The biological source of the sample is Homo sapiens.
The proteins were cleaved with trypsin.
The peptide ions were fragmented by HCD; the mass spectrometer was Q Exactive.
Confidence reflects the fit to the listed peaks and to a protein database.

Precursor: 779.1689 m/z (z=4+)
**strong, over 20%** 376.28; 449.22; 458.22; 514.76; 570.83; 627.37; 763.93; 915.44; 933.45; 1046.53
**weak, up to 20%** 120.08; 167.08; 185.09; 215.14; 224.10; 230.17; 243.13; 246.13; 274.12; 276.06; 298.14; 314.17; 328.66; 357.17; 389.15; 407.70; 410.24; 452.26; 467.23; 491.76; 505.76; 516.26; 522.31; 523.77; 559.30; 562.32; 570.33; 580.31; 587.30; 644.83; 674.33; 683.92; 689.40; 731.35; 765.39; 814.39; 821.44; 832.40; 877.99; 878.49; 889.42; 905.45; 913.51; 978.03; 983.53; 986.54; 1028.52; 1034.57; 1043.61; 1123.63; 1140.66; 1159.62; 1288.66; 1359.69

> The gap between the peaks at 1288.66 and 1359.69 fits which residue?
The residue matching the gap of 71.03 is alanine (A), residue mass 71.04.

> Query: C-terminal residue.
That is lysine (K).

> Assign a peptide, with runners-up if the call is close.
(tmt)-DGNASGTTLLEALDC(cam)ILPPTRPTDK(tmt)
Match confidence: 99%

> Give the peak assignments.
376.28 (y1), 689.40 (y4), 1043.61 (y7), 522.31 (y7^2), 1140.66 (y8), 570.83 (y8^2), 627.37 (y9^2), 683.92 (y10^2), 763.93 (y11^2), 821.44 (y12^2), 877.99 (y13^2), 913.51 (y14^2), 978.03 (y15^2), 1034.57 (y16^2), 516.26 (b3), 587.30 (b4), 674.33 (b5), 731.35 (b6), 832.40 (b7), 933.45 (b8), 1046.53 (b9), 1159.62 (b10), 1288.66 (b11), 1359.69 (b12), 1123.63 (y8-NH3), 562.32 (y8-NH3^2), 814.39 (b7-H2O), 915.44 (b8-H2O), 1028.52 (b9-H2O), 559.30 (a4), 905.45 (a8), 215.14 (internal TL), 243.13 (internal LE), 246.13 (internal C(cam)I-CO), 274.12 (internal C(cam)I), 276.06 (internal DC(cam)), 314.17 (internal LEA), 389.15 (internal LDC(cam)), 452.26 (internal PPTR), 230.17 (cleaved tag), 878.49 (y13^2 M+1)

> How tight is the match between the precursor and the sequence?
The calculated value is m/z 779.1693, and the resulting error is -0.5 ppm.

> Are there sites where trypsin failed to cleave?
No missed cleavages.

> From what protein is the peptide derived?
Elongation factor 1-alpha 1 (EEF1A1, P68104), residues 220 to 244; the same sequence is also encoded elsewhere (other genes: 1).